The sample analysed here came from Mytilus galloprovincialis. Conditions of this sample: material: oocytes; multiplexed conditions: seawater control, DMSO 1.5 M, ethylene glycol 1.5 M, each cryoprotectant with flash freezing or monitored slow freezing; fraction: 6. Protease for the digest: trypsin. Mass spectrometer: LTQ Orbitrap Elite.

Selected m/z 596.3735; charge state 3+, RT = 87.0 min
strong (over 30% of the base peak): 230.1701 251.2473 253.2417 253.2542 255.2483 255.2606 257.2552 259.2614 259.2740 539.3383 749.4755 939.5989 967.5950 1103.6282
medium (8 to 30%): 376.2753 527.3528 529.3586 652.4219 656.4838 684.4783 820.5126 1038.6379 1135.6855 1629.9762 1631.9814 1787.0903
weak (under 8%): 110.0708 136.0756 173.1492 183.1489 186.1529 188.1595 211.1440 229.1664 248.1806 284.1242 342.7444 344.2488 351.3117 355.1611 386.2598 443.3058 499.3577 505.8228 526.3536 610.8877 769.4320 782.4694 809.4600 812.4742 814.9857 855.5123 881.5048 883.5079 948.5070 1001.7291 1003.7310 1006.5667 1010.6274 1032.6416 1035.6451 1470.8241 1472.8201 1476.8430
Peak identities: {"136.08": "Imm-Y", "230.17": "cleaved tag", "284.12": "internal PGE", "342.74": "b2²⁺", "355.16": "internal PGEA", "376.28": "y1", "539.34": "y2", "652.42": "y3", "656.48": "a2", "684.48": "b2", "749.48": "y4", "820.51": "y5", "939.60": "a5", "967.60": "b5", "1006.57": "y7", "1038.64": "b6", "1103.63": "y8", "1135.69": "b7", "1787.09": "prec"}
Call: [+229.1629]-PK[+229.1629]PGEAPLYK[+229.1629]
Conf.: 0.99
Alternative assignments: none in contention
Elemental formula: C76[13C]12H142N15[15N]3O20
Calculated mass: 1786.0961 Da
Precursor mass error: +1.4 ppm
Backbone bonds with an ion: 7 of 9
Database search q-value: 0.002
Organism: Mytilus galloprovincialis
Residues whose order the peaks leave open: P1-K2, G4-E5